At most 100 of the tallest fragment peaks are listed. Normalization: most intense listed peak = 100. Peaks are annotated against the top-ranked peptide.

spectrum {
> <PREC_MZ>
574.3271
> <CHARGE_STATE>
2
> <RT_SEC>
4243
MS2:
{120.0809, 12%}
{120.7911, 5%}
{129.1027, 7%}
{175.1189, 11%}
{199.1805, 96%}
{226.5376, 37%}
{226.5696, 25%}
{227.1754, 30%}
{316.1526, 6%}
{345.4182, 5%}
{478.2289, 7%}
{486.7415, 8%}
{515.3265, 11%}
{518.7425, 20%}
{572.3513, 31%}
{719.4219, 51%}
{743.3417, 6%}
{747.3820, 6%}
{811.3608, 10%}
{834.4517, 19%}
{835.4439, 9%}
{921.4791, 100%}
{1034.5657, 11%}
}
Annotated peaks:
921.4791	y9
199.1805	a2
719.4219	y7
572.3513	y6
227.1754	b2
834.4517	y8
120.0809	immonium F
175.1189	y1
1034.5657	y10
515.3265	y5
316.1526	int LSD
Rank 1: LLSDFGGIVAR
Probability: 99%
Other possibilities: none
Modified residues: none; Calculated monoisotopic mass: 1146.6397 Da; Share of listed intensity explained: 72%; Cleavages seen: 7 of 10; Neutral mass: 1146.640 Da

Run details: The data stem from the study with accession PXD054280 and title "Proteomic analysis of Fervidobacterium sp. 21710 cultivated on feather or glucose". Recorded for this sample: organism: Fervidobacterium sp; strain: DSM 21710; genome: CP126500. Digestion was done with trypsin. Spectrometer: Orbitrap Exploris 480.